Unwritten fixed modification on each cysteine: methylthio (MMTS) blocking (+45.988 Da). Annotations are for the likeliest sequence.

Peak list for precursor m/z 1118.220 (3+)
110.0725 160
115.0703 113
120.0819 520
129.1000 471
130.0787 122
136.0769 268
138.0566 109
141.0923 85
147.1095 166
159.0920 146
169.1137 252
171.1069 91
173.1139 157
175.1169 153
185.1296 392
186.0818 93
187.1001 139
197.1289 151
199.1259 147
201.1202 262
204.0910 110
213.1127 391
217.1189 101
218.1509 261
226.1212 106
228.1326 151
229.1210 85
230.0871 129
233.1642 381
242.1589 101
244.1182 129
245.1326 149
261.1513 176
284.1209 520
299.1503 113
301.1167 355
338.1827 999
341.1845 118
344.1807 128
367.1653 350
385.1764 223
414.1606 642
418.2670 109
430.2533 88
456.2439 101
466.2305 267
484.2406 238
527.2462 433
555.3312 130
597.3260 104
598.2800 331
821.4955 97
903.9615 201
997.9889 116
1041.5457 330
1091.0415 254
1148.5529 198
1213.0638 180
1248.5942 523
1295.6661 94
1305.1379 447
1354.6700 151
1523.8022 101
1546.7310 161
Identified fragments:
120.0819  imm F
136.0769  imm Y
175.1169  y1
228.1326  GGI internal
233.1642  a2
338.1827  y2
484.2406  PDATV internal
527.2462  PVSEGG internal
597.3260  PDATVI internal
903.9615  y17^2
997.9889  y19^2
1091.0415  y21^2
1148.5529  y22^2
1213.0638  y23^2
1248.5942  y24^2
1305.1379  y25^2
1354.6700  y26^2
1546.7310  b15
Best match: IFPDATVIAEDVSGMPGLSRPVSEGGIGFDYR
Probability correct: 0.90
Competing matches: none
PTMs: none
Molecular formula: C149H230N38O48S
Monoisotopic mass: 3351.6445 Da
Share of listed intensity explained: 38%
Cleavages seen: 10 of 31
Precursor neutral mass: 3351.638 Da
Stretches of unproven order: I1-T6, V12-S13, G14-M15, P16-D30

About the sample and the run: Sample source (organism): Solanum tuberosum. The study compares tuber proteomes of potato cultivars and diploid Solanum hybrid clones that are highly resistant or susceptible to the soft-rot bacterium Dickeya solani. Tubers were wounded and inoculated with bacteria, mock-inoculated with water, or left intact, and sampled 8 hours later for label-free proteomics. The sample: material: tuber tissue. Proteins were cut into peptides with trypsin. The spectra were recorded on Q Exactive.